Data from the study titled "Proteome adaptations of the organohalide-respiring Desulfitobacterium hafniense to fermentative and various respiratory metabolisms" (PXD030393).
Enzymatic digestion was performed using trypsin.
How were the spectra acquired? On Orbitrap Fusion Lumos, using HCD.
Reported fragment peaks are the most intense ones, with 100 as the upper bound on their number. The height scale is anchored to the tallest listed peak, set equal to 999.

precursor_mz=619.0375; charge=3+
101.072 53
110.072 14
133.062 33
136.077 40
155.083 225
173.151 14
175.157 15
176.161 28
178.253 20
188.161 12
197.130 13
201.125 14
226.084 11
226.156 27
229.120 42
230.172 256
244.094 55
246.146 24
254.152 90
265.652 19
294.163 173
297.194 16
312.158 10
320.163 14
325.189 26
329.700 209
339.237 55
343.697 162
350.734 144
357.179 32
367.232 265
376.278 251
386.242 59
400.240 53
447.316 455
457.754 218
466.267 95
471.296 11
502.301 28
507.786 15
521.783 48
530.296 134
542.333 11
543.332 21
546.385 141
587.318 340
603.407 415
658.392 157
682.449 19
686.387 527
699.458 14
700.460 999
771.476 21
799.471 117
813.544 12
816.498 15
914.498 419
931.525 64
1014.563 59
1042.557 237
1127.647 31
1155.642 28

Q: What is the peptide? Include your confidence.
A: [+229.1629]-HYGVIDQIPGVAK[+229.1629] - near certain, 99%

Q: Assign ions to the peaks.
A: {"y5": 700.460, "b4": 686.387, "y2": 447.316, "b6": 914.498, "y4": 603.407, "b3": 587.318, "b1": 367.232, "intact tag": 230.172, "y1": 376.278, "b7": 1042.557, "internal PG": 155.083, "b6^2+": 457.754, "b3^2+": 294.163, "b4^2+": 343.697, "a4": 658.392, "y5^2+": 350.734, "y3": 546.385, "b2": 530.296, "b5": 799.471, "internal PGV": 254.152, "a7": 1014.563, "a1": 339.237, "internal DQ": 244.094, "immonium Q": 101.072, "b5^2+": 400.240, "b7^2+": 521.783, "internal ID": 229.120, "immonium Y": 136.077, "internal IDQ": 357.179, "a8": 1127.647, "b8": 1155.642, "a2": 502.301, "internal PGVA": 325.189, "a5": 771.476, "b2^2+": 265.652, "internal ID-CO": 201.125, "immonium H": 110.072, "internal YGV": 320.163, "y6": 813.544}

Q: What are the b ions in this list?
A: b1, b2, b3, b4, b5, b6, b7 and b8.

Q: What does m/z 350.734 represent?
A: m/z 350.734 is due to y5^2+, that is, the last 5 residues (PGVAK), charge 2+.

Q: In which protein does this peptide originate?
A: Extracellular solute-binding protein family 3 (Dhaf_2296, B8FT93), residues 172 to 184.

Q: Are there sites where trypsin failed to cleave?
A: The peptide contains none.